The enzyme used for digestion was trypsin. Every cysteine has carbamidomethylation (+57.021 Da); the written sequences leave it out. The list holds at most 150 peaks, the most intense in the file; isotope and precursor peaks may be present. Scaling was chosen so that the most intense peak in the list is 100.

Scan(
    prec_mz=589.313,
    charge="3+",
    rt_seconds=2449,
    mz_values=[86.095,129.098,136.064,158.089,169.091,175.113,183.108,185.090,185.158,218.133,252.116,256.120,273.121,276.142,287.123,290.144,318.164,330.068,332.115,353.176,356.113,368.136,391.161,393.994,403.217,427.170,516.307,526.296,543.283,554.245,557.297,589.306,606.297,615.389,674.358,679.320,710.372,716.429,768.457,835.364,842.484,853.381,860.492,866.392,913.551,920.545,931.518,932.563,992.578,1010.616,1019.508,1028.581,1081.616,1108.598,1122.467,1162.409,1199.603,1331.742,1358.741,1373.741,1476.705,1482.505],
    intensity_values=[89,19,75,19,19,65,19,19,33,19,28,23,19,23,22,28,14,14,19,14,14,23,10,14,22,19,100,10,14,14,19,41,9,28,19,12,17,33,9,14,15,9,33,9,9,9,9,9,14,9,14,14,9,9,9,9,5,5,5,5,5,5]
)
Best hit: IVGM[Oxidation]YSAPAGSTVLIDR (very high, 99%)
Mods: oxidation on M4 | Chemical formula: C77H128N20O25S | Share of listed intensity explained: 47% | Stretches of unproven order: I1-A7, G10-S11
Labelled peaks:
* 86.095 = imm. L/I
* 158.089 = y1-NH3
* 175.113 = y1
* 185.158 = a2
* 273.121 = y2-NH3
* 290.144 = y2
* 403.217 = y3
* 516.307 = y4
* 589.306 = precursor 3+
* 615.389 = y5
* 674.358 = b7-CH4SO
* 716.429 = y6
* 842.484 = y8-H2O
* 860.492 = y8
* 931.518 = y9
* 1028.581 = y10
* 1081.616 = y11-H2O
* 1331.742 = y13-H2O